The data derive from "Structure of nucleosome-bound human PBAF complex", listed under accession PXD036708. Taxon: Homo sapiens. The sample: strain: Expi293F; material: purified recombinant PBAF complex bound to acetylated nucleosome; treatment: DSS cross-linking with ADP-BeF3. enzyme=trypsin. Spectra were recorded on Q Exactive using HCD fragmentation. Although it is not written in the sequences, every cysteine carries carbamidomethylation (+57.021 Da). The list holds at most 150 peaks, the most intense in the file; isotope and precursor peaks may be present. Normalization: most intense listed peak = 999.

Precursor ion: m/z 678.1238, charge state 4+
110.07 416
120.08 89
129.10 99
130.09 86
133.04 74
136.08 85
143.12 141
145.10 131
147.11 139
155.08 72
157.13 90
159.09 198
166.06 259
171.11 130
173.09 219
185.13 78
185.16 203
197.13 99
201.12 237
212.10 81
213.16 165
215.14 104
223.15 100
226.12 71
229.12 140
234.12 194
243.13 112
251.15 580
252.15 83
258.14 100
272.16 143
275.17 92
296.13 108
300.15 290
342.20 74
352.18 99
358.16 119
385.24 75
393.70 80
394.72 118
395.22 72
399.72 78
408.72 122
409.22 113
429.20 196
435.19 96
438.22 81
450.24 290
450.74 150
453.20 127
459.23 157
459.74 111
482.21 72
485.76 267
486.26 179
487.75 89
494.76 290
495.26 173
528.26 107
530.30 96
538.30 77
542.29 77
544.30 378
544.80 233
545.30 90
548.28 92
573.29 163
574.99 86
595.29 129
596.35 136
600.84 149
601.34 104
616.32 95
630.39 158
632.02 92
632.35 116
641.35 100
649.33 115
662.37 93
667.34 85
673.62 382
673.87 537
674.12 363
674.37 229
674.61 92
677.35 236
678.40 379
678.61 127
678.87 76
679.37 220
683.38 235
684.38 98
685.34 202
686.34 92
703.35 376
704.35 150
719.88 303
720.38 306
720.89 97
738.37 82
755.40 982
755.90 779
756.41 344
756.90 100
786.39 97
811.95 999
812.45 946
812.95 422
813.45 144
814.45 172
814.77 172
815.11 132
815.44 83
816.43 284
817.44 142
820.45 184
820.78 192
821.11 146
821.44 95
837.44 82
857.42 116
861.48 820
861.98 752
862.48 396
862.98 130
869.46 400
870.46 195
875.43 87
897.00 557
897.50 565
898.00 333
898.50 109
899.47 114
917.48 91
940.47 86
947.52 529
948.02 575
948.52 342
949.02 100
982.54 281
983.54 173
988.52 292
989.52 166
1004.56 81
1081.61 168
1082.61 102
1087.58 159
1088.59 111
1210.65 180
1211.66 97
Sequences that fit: {"IHPGPGGSLTAVLADIEVIWSHAIQK": "probable, 90%"}
Molecular formula: C124H197N33O35
Calculated monoisotopic mass: 2708.4650 Da
Matched intensity: 82%
Bond coverage: 18 of 25
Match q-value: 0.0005
Stretches of unproven order: I1-H2, P3-G7, H22-I24
Annotation: imm(H) at 110.07; y(1)-H2O at 129.10; y(1)-NH3 at 130.09; int. AV-CO at 143.12; int. TA-CO at 145.10; y(1) at 147.11; int. PG at 155.08; int. LA-CO at 157.13; imm(W) at 159.09; int. AV at 171.11; int. TA at 173.09; int. LA at 185.13; int. VL-CO at 185.16; int. LT-H2O at 197.13; int. SL at 201.12; int. GPG at 212.10; int. VL at 213.16; int. LT at 215.14; a(2) at 223.15; int. DI at 229.12; int. IE at 243.13; b(2) at 251.15; b(2) M+1 at 252.15; y(2)-NH3 at 258.14; int. TAV at 272.16; y(2) at 275.17; int. SHA at 296.13; int. LAD at 300.15; int. IEV at 342.20; b(8)^2 at 352.18; int. DIE at 358.16; int. LTAV at 385.24; b(9)-H2O^2 at 399.72; b(9)^2 at 408.72; int. SHAI at 409.22; b(10)-H2O^2 at 450.24; b(10)-H2O^2 M+1 at 450.74; int. PGPGGS at 453.20; int. WSHA at 482.21; b(11)-H2O^2 at 485.76; b(11)-H2O^2 M+1 at 486.26; b(11)^2 at 494.76; b(11)^2 M+1 at 495.26; b(12)^2 at 544.30; b(12)^2 M+1 at 544.80; b(12)^2 M+2 at 545.30; y(5) at 596.35; b(13)^2 at 600.84; b(13)^2 M+1 at 601.34; b(7) at 616.32; y(17)^3 at 632.02; y(17)^3 M+1 at 632.35; y(11)^2 at 662.37; precursor-H2O^4 at 673.62; precursor-NH3^4 at 673.87; precursor-NH3^4 M+1 at 674.12; precursor-NH3^4 M+2 at 674.37; y(6) at 683.38; y(6) M+1 at 684.38; b(8)-H2O at 685.34; b(8)-H2O M+1 at 686.34; b(8) at 703.35; b(8) M+1 at 704.35; y(12)^2 at 719.88; y(12)^2 M+1 at 720.38; y(12)^2 M+2 at 720.89; y(13)^2 at 755.40; y(13)^2 M+1 at 755.90; y(13)^2 M+2 at 756.41; y(13)^2 M+3 at 756.90; y(14)^2 at 811.95; y(14)^2 M+1 at 812.45; y(14)^2 M+2 at 812.95; y(14)^2 M+3 at 813.45; b(9) at 816.43; b(9) M+1 at 817.44; y(24)^3 at 820.45; y(24)^3 M+1 at 820.78; y(24)^3 M+2 at 821.11; y(24)^3 M+3 at 821.44; y(15)^2 at 861.48; y(15)^2 M+1 at 861.98; y(15)^2 M+2 at 862.48; y(15)^2 M+3 at 862.98; y(7) at 869.46; y(7) M+1 at 870.46; y(16)^2 at 897.00; y(16)^2 M+1 at 897.50; y(16)^2 M+2 at 898.00; y(16)^2 M+3 at 898.50; b(10)-H2O at 899.47; b(10) at 917.48; y(17)^2 at 947.52; y(17)^2 M+1 at 948.02; y(17)^2 M+2 at 948.52; y(17)^2 M+3 at 949.02; y(8) at 982.54; y(8) M+1 at 983.54; b(11) at 988.52; b(11) M+1 at 989.52; y(9) at 1081.61; b(12) at 1087.58; b(12) M+1 at 1088.59; y(10) at 1210.65; y(10) M+1 at 1211.66